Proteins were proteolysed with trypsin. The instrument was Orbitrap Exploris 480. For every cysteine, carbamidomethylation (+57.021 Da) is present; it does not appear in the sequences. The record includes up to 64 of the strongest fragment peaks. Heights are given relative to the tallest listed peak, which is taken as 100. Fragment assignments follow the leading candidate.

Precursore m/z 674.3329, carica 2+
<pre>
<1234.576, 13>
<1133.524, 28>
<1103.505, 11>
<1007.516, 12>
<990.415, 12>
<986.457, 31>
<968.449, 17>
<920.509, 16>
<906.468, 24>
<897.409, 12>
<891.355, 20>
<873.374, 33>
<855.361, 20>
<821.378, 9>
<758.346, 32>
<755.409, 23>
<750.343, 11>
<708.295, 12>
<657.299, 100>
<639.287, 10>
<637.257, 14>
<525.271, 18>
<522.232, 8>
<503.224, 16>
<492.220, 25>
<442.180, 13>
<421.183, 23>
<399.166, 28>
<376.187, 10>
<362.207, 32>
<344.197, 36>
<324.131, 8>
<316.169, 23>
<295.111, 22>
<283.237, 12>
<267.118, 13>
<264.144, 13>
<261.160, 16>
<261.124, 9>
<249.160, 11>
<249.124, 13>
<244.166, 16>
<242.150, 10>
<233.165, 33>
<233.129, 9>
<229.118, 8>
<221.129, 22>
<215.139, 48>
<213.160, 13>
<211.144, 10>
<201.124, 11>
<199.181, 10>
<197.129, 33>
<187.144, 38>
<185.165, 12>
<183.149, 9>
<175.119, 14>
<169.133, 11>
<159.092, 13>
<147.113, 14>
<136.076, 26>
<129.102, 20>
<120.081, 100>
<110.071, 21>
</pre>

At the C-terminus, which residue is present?
Residue: phenylalanine (F).

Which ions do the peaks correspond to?
imm F = 120.08; y6 = 657.30; b2 = 215.14; a2 = 187.14; b3-H2O = 344.20; y8 = 873.37; int FL-CO = 233.17; b2-H2O = 197.13; b3 = 362.21; y7 = 758.35; y9 = 986.46; y10 = 1133.52; int PGHEA = 492.22; int PGHE = 421.18; int TF-CO = 221.13; imm H = 110.07; y8-H2O = 855.36; y9-H2O = 968.45; y4 = 503.22; int FL = 261.16; int TF = 249.12; y11 = 1234.58; int LD-CO = 201.12; y6-H2O = 639.29; int FLD = 376.19; int LD = 229.12; int GHE = 324.13

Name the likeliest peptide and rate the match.
ITFLDTPGHEAF - very high, 99%

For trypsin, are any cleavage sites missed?
No site was missed.